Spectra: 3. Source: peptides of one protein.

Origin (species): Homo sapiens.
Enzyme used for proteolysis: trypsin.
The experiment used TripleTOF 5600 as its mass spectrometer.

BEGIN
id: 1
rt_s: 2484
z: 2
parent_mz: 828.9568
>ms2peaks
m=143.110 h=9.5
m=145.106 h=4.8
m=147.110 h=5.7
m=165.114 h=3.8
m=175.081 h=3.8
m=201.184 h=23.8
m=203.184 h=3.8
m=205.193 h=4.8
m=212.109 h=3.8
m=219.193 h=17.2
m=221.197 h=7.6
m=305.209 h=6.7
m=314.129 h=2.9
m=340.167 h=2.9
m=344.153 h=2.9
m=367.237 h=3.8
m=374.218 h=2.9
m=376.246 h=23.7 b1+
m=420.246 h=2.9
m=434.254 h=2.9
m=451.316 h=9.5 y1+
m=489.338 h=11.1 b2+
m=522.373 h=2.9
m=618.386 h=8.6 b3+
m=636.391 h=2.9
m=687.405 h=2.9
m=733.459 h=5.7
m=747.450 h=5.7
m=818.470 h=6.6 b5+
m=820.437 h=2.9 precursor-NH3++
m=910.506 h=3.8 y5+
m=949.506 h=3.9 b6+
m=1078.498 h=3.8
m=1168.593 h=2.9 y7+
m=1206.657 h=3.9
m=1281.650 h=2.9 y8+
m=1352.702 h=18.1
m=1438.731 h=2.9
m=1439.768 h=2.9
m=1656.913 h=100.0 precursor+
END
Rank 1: [+304.2054]-ALEEAMEQK[+304.2054]
Confidence: confident

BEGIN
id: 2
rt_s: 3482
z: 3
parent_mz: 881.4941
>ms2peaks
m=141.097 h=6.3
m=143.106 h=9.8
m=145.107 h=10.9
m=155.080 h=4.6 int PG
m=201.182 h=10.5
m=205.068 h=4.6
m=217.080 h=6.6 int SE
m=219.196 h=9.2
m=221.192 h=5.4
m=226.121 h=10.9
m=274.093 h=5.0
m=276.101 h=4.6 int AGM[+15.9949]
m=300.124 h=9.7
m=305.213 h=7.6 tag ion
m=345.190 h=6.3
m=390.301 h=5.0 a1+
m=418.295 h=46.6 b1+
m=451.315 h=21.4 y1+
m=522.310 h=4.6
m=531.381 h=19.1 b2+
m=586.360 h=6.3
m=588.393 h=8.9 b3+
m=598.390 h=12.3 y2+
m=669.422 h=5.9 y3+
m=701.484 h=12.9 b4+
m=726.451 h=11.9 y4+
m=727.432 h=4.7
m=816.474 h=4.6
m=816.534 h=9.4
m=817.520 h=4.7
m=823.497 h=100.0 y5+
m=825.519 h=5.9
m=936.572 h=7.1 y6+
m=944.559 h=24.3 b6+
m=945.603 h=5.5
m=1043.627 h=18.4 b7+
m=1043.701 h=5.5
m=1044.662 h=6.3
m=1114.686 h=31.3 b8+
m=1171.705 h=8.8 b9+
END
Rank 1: [+304.2054]-IIGLDQVAGM[+15.9949]SETALPGAFK[+304.2054]
Confidence: confident

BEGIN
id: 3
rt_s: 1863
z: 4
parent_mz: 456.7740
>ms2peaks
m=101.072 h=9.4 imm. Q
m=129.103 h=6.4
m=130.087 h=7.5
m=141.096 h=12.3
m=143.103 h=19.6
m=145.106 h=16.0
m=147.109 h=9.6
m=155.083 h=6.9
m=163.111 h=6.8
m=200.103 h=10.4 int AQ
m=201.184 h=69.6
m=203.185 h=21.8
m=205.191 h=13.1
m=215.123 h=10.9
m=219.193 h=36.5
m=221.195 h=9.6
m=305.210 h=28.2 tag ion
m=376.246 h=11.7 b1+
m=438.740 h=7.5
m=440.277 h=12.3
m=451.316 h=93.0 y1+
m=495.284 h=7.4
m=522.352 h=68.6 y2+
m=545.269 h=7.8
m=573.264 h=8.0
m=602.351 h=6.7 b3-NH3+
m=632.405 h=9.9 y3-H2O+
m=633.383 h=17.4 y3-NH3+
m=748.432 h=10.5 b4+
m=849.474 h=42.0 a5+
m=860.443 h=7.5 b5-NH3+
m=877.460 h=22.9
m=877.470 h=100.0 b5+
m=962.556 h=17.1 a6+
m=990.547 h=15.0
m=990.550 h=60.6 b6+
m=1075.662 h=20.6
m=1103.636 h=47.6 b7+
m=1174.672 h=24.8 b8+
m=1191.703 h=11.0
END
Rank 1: [+304.2054]-ASREEILAQAK[+304.2054]
Confidence: confident

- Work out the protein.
  Myosin-9 (MYH9, P35579).